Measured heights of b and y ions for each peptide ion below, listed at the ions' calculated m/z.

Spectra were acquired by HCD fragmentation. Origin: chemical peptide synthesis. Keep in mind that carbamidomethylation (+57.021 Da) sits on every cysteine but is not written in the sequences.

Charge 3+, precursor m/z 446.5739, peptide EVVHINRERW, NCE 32
```
505.768 (100) [y7²⁺]
555.302 (85) [y8²⁺]
437.238 (55) [y6²⁺]
380.696 (12) [y5²⁺]
604.836 (9) [y9²⁺]
229.118 (8) [b2]
567.312 (6) [b9²⁺]
361.198 (5) [y2]
490.241 (3) [y3]
205.097 (2) [y1]
```

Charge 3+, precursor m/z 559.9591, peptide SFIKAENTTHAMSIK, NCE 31
```
665.843 (100) [y12²⁺]
235.108 (76) [b2]
601.795 (62) [y11²⁺]
722.385 (53) [y13²⁺]
147.113 (49) [y1]
686.365 (45) [y6]
549.307 (35) [y5]
343.686 (28) [y6²⁺]
600.804 (27) [b11²⁺]
709.840 (23) [b13²⁺]
565.285 (17) [b10²⁺]
787.413 (16) [y7]
478.269 (15) [y4]
566.277 (13) [y10²⁺]
501.755 (12) [y9²⁺]
347.229 (11) [y3]
1202.583 (11) [y11]
260.197 (9) [y2]
348.192 (9) [b3]
394.210 (9) [y7²⁺]
790.409 (9) [b7]
676.366 (7) [b6]
547.324 (6) [b5]
888.461 (6) [y8]
1002.504 (6) [y9]
1131.546 (6) [y10]
444.734 (5) [y8²⁺]
891.457 (4) [b8]
992.505 (4) [b9]
446.232 (2) [b8²⁺]
395.708 (1) [b7²⁺]
795.919 (1) [y14²⁺]
```

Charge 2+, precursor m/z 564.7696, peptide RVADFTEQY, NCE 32
```
819.400 (100) [b7]
442.241 (92) [b4]
690.357 (72) [b6]
182.081 (64) [y1]
589.309 (62) [b5]
947.458 (39) [b8]
310.140 (14) [y2]
327.214 (9) [b3]
345.682 (4) [b6²⁺]
256.177 (3) [b2]
410.203 (2) [b7²⁺]
```

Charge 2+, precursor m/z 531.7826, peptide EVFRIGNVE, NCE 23
```
834.447 (100) [y7]
148.060 (92) [y1]
816.436 (60) [b7]
247.129 (50) [y2]
915.505 (47) [b8]
229.118 (29) [b2]
687.378 (24) [y6]
645.372 (17) [b5]
418.193 (15) [y4]
458.256 (14) [b8²⁺]
408.722 (13) [b7²⁺]
361.172 (10) [y3]
702.393 (8) [b6]
417.727 (5) [y7²⁺]
```

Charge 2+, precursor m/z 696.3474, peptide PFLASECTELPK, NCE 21
```
245.128 (100) [b2]
244.166 (74) [y2]
358.213 (63) [b3]
1034.482 (60) [y9]
1147.566 (60) [y10]
963.445 (55) [y8]
429.250 (45) [b4]
876.413 (17) [y7]
357.250 (15) [y3]
747.371 (13) [y6]
516.282 (10) [b5]
647.821 (9) [y11²⁺]
574.287 (8) [y10²⁺]
1294.635 (8) [y11]
645.324 (7) [b6]
486.292 (4) [y4]
805.355 (3) [b7]
147.113 (2) [y1]
906.403 (2) [b8]
```

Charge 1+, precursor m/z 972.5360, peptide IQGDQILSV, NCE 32
```
414.198 (100) [b4]
542.257 (62) [b5]
242.150 (59) [b2]
655.341 (57) [b6]
768.425 (10) [b7]
299.171 (9) [b3]
205.118 (6) [y2]
318.202 (3) [y3]
855.457 (3) [b8]
559.345 (2) [y5]
```

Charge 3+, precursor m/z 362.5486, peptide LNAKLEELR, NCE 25
```
486.777 (100) [y8²⁺]
659.372 (90) [y5]
429.756 (41) [y7²⁺]
546.288 (41) [y4]
394.237 (32) [y6²⁺]
288.203 (27) [y2]
787.467 (19) [y6]
417.246 (16) [y3]
175.119 (8) [y1]
228.134 (7) [b2]
427.266 (5) [b4]
330.190 (2) [y5²⁺]
858.504 (2) [y7]
299.171 (1) [b3]
```

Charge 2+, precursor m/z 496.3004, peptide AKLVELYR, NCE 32
```
792.461 (100) [y6]
679.377 (59) [y5]
580.309 (34) [y4]
200.139 (28) [b2]
175.119 (17) [y1]
460.782 (13) [y7²⁺]
313.223 (12) [b3]
451.266 (10) [y3]
338.182 (3) [y2]
412.292 (3) [b4]
```

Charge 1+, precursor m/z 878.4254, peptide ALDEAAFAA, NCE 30
```
571.272 (100) [b6]
500.235 (84) [b5]
300.155 (64) [b3]
429.198 (54) [b4]
718.341 (30) [b7]
185.128 (21) [b2]
308.160 (15) [y3]
161.092 (14) [y2]
789.378 (9) [b8]
```

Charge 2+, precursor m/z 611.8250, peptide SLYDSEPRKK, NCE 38
```
1022.527 (100) [y8]
528.362 (95) [y4]
859.463 (89) [y7]
744.436 (88) [y6]
201.123 (36) [b2]
511.767 (21) [y8²⁺]
657.404 (11) [y5]
372.722 (10) [y6²⁺]
430.235 (8) [y7²⁺]
147.113 (6) [y1]
275.208 (5) [y2]
568.309 (4) [y9²⁺]
431.309 (2) [y3]
479.214 (2) [b4]
```